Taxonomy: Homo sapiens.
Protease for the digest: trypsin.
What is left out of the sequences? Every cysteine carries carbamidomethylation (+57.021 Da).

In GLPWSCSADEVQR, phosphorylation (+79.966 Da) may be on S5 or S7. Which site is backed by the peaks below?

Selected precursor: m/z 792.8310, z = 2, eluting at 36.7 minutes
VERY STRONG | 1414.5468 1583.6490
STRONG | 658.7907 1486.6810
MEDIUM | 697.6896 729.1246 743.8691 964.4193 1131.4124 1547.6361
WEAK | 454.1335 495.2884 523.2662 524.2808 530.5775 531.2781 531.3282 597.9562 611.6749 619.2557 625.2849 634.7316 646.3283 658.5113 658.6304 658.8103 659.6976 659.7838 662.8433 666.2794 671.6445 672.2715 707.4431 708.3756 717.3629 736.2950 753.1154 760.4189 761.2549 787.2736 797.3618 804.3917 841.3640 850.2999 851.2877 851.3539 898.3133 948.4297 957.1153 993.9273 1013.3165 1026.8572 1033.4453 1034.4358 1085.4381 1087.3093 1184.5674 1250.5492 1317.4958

The site is S5, that is, GLPWS[Phospho]CSADEVQR. Fits S5, not S7: y7 at 804.3917 and y8 at 964.4193.

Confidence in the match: 99%
Ion assignments: 523.2662 -> b5-98 | 531.2781 -> y4 | 646.3283 -> y5 | 658.7907 -> y11-98^2+ | 717.3629 -> y6 | 804.3917 -> y7 | 841.3640 -> b8-98 | 850.2999 -> b7-18 | 964.4193 -> y8 | 1033.4453 -> y9-98 | 1085.4381 -> b10-98 | 1131.4124 -> y9 | 1317.4958 -> y10 | 1414.5468 -> y11